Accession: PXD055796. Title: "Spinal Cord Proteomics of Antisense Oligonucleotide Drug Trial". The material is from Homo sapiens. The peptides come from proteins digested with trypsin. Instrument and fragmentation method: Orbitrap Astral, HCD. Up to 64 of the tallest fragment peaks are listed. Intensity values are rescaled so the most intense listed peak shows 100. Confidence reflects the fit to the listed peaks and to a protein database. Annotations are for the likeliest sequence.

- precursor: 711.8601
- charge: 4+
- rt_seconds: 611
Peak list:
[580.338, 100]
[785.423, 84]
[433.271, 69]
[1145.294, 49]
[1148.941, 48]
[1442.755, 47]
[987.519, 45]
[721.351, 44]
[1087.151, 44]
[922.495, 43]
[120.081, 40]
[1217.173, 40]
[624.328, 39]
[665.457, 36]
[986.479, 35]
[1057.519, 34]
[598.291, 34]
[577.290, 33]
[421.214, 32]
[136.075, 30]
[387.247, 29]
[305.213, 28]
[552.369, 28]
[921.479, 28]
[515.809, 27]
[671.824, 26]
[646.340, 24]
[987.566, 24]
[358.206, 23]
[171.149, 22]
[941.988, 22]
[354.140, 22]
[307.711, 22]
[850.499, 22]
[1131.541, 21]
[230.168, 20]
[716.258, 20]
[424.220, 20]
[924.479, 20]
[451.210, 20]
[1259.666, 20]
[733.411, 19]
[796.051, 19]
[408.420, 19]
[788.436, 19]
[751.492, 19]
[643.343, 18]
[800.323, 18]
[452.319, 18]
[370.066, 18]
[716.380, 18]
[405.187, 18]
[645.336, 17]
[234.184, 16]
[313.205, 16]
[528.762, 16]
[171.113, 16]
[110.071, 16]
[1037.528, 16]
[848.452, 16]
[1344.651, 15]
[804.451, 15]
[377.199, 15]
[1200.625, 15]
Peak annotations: b2 = 580.34 | b1 = 433.27 | imm(F) = 120.08 | b5 = 986.48 | b6 = 1057.52 | imm(Y) = 136.08 | whole tag = 305.21 | int ANN[Ammonia-loss]A = 354.14 | y4 = 733.41 | y4-NH3 = 716.38 | y5 = 804.45
Top hit: [TMTpro]-QFYDQALQQAVVDDDANN[Ammonia-loss]AK[TMTpro], probability 20%; alternatively [TMTpro]-QFYDQALQQAVVDDDAN[Ammonia-loss]NAK[TMTpro], probability 20%; alternatively something unlisted, probability 60%
The fragments leave the site open.
Measured neutral mass: 2843.411 Da